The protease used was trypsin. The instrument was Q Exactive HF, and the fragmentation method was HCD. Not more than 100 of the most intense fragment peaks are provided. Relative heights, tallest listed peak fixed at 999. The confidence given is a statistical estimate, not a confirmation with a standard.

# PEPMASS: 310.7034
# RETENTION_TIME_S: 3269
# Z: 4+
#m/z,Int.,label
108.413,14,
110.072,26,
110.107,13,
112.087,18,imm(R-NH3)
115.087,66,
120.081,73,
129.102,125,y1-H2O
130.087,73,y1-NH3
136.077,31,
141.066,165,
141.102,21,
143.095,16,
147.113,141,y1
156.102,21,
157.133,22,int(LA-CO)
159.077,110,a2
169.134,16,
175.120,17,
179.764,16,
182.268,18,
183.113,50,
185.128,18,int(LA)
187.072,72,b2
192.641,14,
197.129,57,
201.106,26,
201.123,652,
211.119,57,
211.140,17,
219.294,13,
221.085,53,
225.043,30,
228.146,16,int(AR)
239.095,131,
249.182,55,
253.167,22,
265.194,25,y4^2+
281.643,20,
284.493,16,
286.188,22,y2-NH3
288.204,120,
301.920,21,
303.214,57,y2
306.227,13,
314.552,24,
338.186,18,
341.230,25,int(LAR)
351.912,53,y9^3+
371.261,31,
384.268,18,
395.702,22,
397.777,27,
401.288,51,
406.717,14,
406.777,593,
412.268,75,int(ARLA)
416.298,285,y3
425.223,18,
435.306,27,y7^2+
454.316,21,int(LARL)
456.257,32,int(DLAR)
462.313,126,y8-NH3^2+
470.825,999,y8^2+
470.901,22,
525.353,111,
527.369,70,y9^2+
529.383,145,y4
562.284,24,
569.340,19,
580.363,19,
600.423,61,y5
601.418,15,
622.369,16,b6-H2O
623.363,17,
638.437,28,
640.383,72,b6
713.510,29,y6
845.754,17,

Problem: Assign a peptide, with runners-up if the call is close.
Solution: ADLARLAIIRK
ID confidence: 0.99

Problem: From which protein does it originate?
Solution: 28 kDa heat- and acid-stable phosphoprotein (Pdap1, Q3UHX2), residues 138 to 148.

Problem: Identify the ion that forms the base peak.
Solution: The m/z 470.825 peak is y8^2+, meaning the last 8 residues (ARLAIIRK), charge 2+.

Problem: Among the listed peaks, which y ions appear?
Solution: y1, y2, y3, y4, y5, y6, y7, y8 and y9.

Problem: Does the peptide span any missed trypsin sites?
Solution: 2 skipped, after R5 and R10.